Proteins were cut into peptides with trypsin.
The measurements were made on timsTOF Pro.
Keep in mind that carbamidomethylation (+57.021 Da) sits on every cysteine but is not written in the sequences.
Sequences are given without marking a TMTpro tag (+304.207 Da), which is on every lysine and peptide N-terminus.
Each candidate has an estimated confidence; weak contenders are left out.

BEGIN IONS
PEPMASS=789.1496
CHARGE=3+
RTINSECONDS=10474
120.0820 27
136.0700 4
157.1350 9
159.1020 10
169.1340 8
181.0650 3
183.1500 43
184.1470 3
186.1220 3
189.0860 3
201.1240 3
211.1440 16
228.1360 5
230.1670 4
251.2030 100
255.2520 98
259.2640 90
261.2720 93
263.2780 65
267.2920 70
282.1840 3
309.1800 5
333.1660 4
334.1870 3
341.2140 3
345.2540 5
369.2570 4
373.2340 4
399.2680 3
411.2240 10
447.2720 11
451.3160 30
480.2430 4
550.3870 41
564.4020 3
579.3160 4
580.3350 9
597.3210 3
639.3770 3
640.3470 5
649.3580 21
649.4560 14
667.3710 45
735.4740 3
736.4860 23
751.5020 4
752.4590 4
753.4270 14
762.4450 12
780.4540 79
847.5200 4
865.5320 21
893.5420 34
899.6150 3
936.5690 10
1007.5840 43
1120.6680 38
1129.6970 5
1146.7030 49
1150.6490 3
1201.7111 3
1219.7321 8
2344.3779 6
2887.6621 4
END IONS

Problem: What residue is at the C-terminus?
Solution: Lysine, symbol K.

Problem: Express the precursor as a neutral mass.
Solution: The value is 2364.427 Da, the product of (m/z − 1.00728) and 3.

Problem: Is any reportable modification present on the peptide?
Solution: No, none to report.

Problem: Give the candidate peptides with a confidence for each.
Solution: AFGSILNLVPLAESVVK
ID confidence: 99%

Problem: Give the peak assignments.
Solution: [(780.45, "b5"), (1146.70, "y8"), (667.37, "b4"), (1007.58, "b7"), (183.15, "internal-PL-CO"), (550.39, "y2"), (1120.67, "b8"), (893.54, "b6"), (451.32, "y1"), (120.08, "immonium F"), (736.49, "y4"), (865.53, "y5"), (649.36, "b4-H2O"), (211.14, "internal-PL"), (649.46, "y3"), (762.45, "b5-H2O"), (936.57, "y6"), (411.22, "internal-PLAE"), (580.34, "b3"), (1219.73, "b9"), (228.14, "internal-LN"), (752.46, "a5"), (847.52, "y5-H2O"), (1201.71, "b9-H2O"), (639.38, "a4"), (201.12, "internal-SI"), (597.32, "internal-PLAESV")]

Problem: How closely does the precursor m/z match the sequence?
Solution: Calculation gives m/z 789.1499, hence an error of -0.3 ppm.